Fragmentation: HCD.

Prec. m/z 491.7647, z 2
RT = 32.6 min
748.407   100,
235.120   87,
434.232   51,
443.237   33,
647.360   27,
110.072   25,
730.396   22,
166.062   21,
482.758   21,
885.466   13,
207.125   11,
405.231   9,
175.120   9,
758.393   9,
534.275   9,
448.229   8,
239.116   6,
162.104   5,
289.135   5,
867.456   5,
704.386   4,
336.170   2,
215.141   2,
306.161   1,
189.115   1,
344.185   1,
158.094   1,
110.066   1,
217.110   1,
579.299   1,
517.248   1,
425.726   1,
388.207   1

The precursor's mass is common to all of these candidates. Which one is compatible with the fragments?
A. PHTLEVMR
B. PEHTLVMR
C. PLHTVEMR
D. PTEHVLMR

Which one? A, PHTLEVMR. Matched b and y ions: 10 for A, 5 for B, 5 for C and 4 for D.

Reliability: very strong, 99%
Interpreted peaks:
imm H	110.072
y1-NH3	158.094
y1	175.120
a2	207.125
int. TL	215.141
b2-H2O	217.110
b2	235.120
int. HT	239.116
y2-NH3	289.135
y2	306.161
b3	336.170
int. TLE	344.185
y3-NH3	388.207
y3	405.231
y7-H2O^2+	434.232
y7^2+	443.237
precursor-H2O^2+	482.758
y4-NH3	517.248
y4	534.275
y5	647.360
y6-H2O	730.396
y6	748.407
y7-H2O	867.456
y7	885.466